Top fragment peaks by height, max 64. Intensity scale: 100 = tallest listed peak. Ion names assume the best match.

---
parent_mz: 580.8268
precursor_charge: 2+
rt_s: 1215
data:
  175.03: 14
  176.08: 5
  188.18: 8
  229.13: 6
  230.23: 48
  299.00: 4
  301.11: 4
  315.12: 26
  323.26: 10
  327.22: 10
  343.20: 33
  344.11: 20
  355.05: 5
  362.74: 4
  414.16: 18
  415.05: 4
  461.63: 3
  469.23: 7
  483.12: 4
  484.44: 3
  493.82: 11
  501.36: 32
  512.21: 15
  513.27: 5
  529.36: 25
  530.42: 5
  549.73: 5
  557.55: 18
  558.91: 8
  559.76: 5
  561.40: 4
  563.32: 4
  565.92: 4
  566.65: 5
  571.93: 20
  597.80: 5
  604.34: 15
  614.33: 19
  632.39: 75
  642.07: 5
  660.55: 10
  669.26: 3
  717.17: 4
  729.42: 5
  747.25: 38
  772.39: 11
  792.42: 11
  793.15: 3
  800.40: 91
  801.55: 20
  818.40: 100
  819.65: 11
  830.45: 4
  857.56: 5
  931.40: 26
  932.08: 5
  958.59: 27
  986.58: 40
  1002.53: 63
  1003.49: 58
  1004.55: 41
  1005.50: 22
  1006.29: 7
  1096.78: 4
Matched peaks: 175.03 [y1], 529.36 [y4], 660.55 [y5], 747.25 [y6], 818.40 [y7], 343.20 [b1], 501.36 [b3], 632.39 [b4], 800.40 [b6], 986.58 [b7], 512.21 [y4-NH3], 614.33 [b4-H2O], 315.12 [a1], 604.34 [a4], 772.39 [a6], 958.59 [a7], 414.16 [b2 or y3-H2O], 571.93 [parent-H2O²⁺], 513.27 [y4-NH3 isotope], 530.42 [y4 isotope], 801.55 [b6 isotope]
Sequence: [TMT6plex]-LASMPAWR (near certain, 99%)
Modifications: a TMT 6/10/11-plex tag on the N-terminus | Formula: C50[13C]4H86N13[15N]O12S | Precursor mass error: +1.3 ppm | Intensity explained: 57% | Bonds covered: 6 of 7 | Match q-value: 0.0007 | Species: Homo sapiens | Measured neutral mass: 1159.639 Da | Stretches of unproven order: P5-A6

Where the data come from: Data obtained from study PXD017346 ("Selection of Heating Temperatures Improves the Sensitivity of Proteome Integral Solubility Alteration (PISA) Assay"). Sample from Homo sapiens. Lysates reduced (TCEP), alkylated (iodoacetamide), SP3 on-bead Lys-C/trypsin digestion, TMT labelling, pooling, high-pH reversed-phase fractionation into 24 fractions; LC-MS/MS with FAIMS on Orbitrap Fusion. Recorded for this sample: material: cell line lysate. The enzyme used for digestion was trypsin. Note that the data were acquired on Orbitrap Fusion with CID fragmentation. Fragment tolerance: 0.5 m/z.